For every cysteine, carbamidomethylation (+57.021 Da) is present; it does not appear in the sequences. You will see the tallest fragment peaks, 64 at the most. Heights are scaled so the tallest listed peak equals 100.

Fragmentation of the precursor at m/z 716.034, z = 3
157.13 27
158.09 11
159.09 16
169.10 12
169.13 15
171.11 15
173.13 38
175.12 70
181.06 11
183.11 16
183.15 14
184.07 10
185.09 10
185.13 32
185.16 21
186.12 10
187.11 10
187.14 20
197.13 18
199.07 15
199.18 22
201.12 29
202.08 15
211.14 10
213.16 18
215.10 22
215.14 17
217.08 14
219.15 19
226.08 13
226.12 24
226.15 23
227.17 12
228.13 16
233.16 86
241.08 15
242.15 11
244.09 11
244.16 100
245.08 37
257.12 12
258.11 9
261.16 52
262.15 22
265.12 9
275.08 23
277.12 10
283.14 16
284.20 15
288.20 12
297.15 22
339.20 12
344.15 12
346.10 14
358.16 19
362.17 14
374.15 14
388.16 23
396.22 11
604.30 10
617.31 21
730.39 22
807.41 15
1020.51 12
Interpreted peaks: 226.15 y2-H2O; 233.16 a2; 242.15 internal LGA; 244.16 y2; 257.12 internal GAQ; 261.16 b2; 344.15 internal VDE; 358.16 internal DEL; 362.17 internal FVD; 374.15 internal NCV; 388.16 internal INC; 604.30 b5; 617.31 y5; 730.39 y6
Peptide call: IFVDELGAQENSLINCVPK
Conf.: 0.90
PTMs: only the fixed ones; Molecular formula: C94H152N24O31S; Calculated monoisotopic mass: 2145.0776 Da; Matched intensity: 32%; Cleavages seen: 5 of 18; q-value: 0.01; Precursor neutral mass: 2145.080 Da; Stretches of unproven order: I1-F2, V3-E5, L6-L13, N15-V17, P18-K19

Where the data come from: The proteins were cleaved with trypsin. Fragmentation mode: HCD.